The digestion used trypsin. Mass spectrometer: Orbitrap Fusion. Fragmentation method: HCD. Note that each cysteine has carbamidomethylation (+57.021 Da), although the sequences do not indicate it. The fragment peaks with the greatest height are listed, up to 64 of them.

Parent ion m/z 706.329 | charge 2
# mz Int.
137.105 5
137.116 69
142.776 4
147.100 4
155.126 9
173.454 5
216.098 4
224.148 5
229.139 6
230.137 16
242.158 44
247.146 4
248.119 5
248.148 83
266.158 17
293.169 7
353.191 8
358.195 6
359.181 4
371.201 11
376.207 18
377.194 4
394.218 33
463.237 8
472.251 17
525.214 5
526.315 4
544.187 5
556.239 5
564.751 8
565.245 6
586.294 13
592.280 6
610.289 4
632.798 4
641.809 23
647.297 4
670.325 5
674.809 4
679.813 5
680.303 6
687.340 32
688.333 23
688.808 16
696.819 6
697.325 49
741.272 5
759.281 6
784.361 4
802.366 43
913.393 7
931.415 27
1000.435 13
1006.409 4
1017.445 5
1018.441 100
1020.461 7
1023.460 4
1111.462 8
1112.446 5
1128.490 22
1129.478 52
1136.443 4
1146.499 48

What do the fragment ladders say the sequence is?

Since the precursor at m/z 706.329 has charge 2+, its neutral mass is 1410.643 Da.

Beginning at water plus a proton (19.018), read the y ions from the C-terminus:
y1 155.126: +136.108 = K(+8.01)
y2 242.158: +87.032 = S
y3 371.201: +129.043 = E
y4 472.251: +101.050 = T
y5 586.294: +114.043 = N
y6 687.340: +101.046 = T
y7 802.366: +115.026 = D
y8 931.415: +129.049 = E
y9 1018.441: +87.026 = S
y10 1146.499: +128.058 = Q
From the final y ion to the whole peptide (MH+): 265.15 = a gap, perhaps H + K

From a start of one proton (1.007), the b ions read from the N-terminal end:
b2 266.158: +265.151 = a gap, perhaps H + K
b3 394.218: +128.060 = Q
b5 610.289: +216.071 = a gap, perhaps D + T, or E + S

The steps fix {265.151}QSEDTNTESK(+8), where a mass stands for residues that they leave open.

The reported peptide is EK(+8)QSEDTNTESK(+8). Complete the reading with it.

- EK(+8): calculated 265.152, observed 265.151
Total: 1410.645 Da calculated, 1410.643 Da from the precursor.

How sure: confident
Interpreted peaks:
y1-H2O	137.116
y1	155.126
QS internal	216.098
y2-H2O	224.148
y2	242.158
b2-H2O	248.148
b2	266.158
y3-H2O	353.191
y3	371.201
b3-H2O	376.207
b3-NH3	377.194
b3	394.218
b4-H2O	463.237
y4	472.251
y10-H2O^2	564.751
y10-NH3^2	565.245
y5	586.294
b5-H2O	592.280
b5	610.289
y11-H2O^2	632.798
y11^2	641.809
y6	687.340
prec-H2O^2	697.325
y7-H2O	784.361
y7	802.366
y8-H2O	913.393
y8	931.415
y9-H2O	1000.435
y9	1018.441
y10-H2O	1128.490
y10-NH3	1129.478
y10	1146.499